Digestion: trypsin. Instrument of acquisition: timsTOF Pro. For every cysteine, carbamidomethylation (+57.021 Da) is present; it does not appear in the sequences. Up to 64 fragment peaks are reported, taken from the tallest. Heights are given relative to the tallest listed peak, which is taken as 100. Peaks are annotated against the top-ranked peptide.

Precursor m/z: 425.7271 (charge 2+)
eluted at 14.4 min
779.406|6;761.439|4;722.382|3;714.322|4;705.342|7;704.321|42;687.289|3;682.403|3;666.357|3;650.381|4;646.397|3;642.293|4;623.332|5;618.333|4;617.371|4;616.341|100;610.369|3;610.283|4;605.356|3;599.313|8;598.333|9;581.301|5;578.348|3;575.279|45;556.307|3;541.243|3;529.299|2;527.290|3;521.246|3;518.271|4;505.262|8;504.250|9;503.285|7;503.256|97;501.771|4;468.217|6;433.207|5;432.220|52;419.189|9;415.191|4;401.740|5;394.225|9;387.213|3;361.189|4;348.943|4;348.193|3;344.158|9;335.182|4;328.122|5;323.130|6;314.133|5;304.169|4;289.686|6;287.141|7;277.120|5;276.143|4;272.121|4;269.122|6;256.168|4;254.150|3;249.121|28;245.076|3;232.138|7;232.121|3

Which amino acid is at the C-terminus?
Arginine (R)

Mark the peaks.
232.14	y(2)
344.16	y(3)-NH3
348.19	b(3)
361.19	y(3)
415.19	y(4)-NH3
432.22	y(4)
503.26	y(5)
598.33	y(6)-H2O
599.31	y(6)-NH3
616.34	y(6)
779.41	y(7)

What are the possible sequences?
AYLAAEGR
Match confidence: high

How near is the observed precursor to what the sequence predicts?
Using the theoretical m/z of 425.7245, one obtains an error of +6.1 ppm.

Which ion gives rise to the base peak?
m/z 616.341 corresponds to y(6), i.e. the last 6 residues (LAAEGR), charge 1+.

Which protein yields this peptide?
Ribbon-helix-helix protein CopG domain-containing protein (BruAb1_0431, Q57EV7), residues 43 to 50.

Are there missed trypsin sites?
The peptide contains none.